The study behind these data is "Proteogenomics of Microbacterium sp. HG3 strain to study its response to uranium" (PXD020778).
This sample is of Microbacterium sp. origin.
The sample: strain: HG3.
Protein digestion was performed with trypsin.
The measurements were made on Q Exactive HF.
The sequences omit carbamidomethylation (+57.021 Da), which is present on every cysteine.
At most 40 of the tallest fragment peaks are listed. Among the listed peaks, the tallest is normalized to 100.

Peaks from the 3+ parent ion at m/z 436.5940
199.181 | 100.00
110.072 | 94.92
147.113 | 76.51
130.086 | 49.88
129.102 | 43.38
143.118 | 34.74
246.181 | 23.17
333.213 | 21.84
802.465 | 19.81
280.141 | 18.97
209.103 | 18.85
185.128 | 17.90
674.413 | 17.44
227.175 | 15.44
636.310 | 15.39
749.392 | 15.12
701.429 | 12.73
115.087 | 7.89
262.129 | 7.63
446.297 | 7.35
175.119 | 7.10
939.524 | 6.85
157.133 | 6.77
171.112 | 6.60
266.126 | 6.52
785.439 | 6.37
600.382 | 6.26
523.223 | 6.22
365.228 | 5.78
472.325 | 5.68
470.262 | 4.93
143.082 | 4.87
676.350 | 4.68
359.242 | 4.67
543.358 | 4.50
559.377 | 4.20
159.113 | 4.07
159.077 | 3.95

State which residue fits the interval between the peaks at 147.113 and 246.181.
The gap is 99.068, which matches valine (V), residue mass 99.068.

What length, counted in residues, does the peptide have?
Residue count: 12.

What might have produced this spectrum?
1) LLAAHQDLLSVK (99%)

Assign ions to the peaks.
147.113 y1, 246.181 y2, 333.213 y3, 446.297 y4, 559.377 y5, 674.413 y6, 802.465 y7, 939.524 y8, 470.262 y8^2+, 227.175 b2, 749.392 b7, 129.102 y1-H2O, 130.086 y1-NH3, 785.439 y7-NH3, 199.181 a2, 115.087 int. AA-CO, 143.082 int. AA, 157.133 int. LA-CO, 185.128 int. LA, 209.103 int. AH, 266.126 int. HQ, 280.141 int. AAH, 110.072 imm H
Likely also present: GLTGAILAR, 2+, precursor 436.27. Ions: 171.112 b2, 175.119 y1, 359.242 y3, 472.325 y4, 543.358 y5, 600.382 y6, 701.429 y7